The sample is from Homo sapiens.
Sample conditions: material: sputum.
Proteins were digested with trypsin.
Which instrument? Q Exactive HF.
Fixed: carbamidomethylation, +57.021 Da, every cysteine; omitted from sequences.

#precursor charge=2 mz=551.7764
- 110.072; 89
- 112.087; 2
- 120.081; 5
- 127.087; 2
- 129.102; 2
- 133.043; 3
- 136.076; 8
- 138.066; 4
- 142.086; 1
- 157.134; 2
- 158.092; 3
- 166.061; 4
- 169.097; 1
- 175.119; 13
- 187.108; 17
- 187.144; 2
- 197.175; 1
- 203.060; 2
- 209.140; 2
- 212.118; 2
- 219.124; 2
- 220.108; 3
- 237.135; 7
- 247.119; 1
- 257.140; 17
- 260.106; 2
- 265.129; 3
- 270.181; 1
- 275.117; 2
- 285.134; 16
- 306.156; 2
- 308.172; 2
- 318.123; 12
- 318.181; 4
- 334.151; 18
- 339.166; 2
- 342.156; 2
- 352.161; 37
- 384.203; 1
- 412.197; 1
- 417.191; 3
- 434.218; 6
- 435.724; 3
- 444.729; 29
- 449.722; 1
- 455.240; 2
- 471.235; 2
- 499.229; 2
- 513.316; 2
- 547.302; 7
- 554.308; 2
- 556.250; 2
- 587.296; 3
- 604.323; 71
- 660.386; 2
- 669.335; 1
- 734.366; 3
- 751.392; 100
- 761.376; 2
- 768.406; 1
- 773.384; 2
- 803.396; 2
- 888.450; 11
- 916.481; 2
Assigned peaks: 175.119 = y1 +R; 434.218 = y3 +VC; 547.302 = y4 +L; 604.323 = y5 +G; 751.392 = y6 +F; 888.450 = y7 +H; 444.729 = y7++; 352.161 = b3 +DVH; 499.229 = b4 +F; 556.250 = b5 +G; 669.335 = b6 +L; 768.406 = b7 +V; 158.092 = y1-NH3; 318.123 = y2-NH3; 417.191 = y3-NH3; 587.296 = y5-NH3; 734.366 = y6-NH3; 334.151 = b3-H2O; 187.108 = a2; 471.235 = a4; 209.140 = internal-VH-CO; 237.135 = internal-VH; 257.140 = internal-HF-CO; 260.106 = internal-VC; 270.181 = internal-GLV; 285.134 = internal-HF; 318.181 = internal-FGL; 342.156 = internal-HFG; 384.203 = internal-VHF; 455.240 = internal-HFGL; 110.072 = immonium H; 112.087 = immonium R-NH3; 120.081 = immonium F; 133.043 = immonium C(cam)
Match: DVHFGLVCR
Probability: 0.99
Mods: only the fixed ones
Calculated mass: 1101.5389 Da
Mass error: -0.6 ppm
Share of listed intensity explained: 88%
Bonds covered: 7 of 8
Protein match: Mucin-5B (MUC5B, Q9HC84)
Precursor neutral mass: 1101.538 Da
Termini: one end was not made by the enzyme
Residues whose order the peaks leave open: D1-V2